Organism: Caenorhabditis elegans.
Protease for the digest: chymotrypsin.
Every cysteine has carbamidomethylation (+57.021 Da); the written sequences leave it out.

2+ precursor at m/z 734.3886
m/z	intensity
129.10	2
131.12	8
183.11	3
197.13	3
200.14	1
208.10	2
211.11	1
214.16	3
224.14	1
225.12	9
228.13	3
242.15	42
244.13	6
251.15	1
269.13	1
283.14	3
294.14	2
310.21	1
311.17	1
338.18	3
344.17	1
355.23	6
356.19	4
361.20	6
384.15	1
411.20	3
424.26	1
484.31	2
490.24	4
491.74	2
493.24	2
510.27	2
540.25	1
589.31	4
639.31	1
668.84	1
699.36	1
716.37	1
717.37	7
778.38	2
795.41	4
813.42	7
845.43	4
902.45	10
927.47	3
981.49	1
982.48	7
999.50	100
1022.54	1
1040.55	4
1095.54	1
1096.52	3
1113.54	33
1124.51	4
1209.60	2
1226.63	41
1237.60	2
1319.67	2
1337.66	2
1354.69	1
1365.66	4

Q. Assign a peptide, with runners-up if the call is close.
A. IQLNPGQQVERW (secure, 99%)

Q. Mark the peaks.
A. 200.14 is internal LN-CO, 214.16 is a2, 224.14 is b2-H2O, 225.12 is b2-NH3, 228.13 is internal LN, 242.15 is b2, 269.13 is internal NPG, 283.14 is internal PGQ, 344.17 is y2-NH3, 355.23 is b3, 356.19 is internal QLN, 361.20 is y2, 411.20 is internal PGQQ, 490.24 is y3, 491.74 is y8-NH3²⁺, 510.27 is internal PGQQV, 589.31 is y4, 639.31 is internal PGQQVE, 668.84 is y11-H2O²⁺, 699.36 is y5-H2O, 717.37 is y5, 845.43 is y6, 902.45 is y7, 981.49 is y8-H2O, 982.48 is y8-NH3, 999.50 is y8, 1095.54 is y9-H2O, 1096.52 is y9-NH3, 1113.54 is y9, 1209.60 is y10-NH3, 1226.63 is y10, 1337.66 is y11-NH3, 1354.69 is y11

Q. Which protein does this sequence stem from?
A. non-specific serine/threonine protein kinase (ttbk-8.2, Q18553), residues 6 to 17.

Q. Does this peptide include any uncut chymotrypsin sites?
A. 1, namely after L3.

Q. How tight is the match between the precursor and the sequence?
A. The calculated m/z equals 734.3888; accordingly, the error equals -0.2 ppm.